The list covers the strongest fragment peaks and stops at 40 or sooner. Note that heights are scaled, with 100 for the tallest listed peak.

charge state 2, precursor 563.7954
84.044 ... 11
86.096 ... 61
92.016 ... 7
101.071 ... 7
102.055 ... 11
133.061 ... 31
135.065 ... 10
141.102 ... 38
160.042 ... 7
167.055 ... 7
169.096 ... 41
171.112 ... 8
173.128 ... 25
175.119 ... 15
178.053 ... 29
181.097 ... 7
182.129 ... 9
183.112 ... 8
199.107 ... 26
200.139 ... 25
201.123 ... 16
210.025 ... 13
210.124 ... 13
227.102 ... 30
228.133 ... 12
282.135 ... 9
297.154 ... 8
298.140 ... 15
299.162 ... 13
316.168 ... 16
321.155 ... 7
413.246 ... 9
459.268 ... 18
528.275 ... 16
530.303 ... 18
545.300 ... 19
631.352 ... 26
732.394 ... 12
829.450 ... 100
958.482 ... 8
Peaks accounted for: 84.044: immonium E-18, 102.055: immonium E, 141.102: a2, 169.096: b2, 171.112: internal-PT-28, 175.119: y1, 181.097: internal-PT-18, 199.107: internal-PT, 227.102: internal-PE, 298.140: b3, 459.268: y5, 528.275: y11^2, 530.303: y6, 631.352: y7, 732.394: y8, 829.450: y9, 958.482: y10
Rank 1: APEPTTAAAAAR (99%)
Modifications: none
Share of listed intensity explained: 53%
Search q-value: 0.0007
From protein: Cysteine-rich perinuclear theca 12 (Cypt12, Q9DAR6)
Protein's organism: Mus musculus

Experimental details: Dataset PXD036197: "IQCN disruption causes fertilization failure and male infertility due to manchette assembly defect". The sample was taken from Mus musculus. Proteolysis was carried out with trypsin. The mass spectrometer was Q Exactive HF. Peaks come from MaxQuant's processed lists, in which most multiply charged fragments are given as 1+.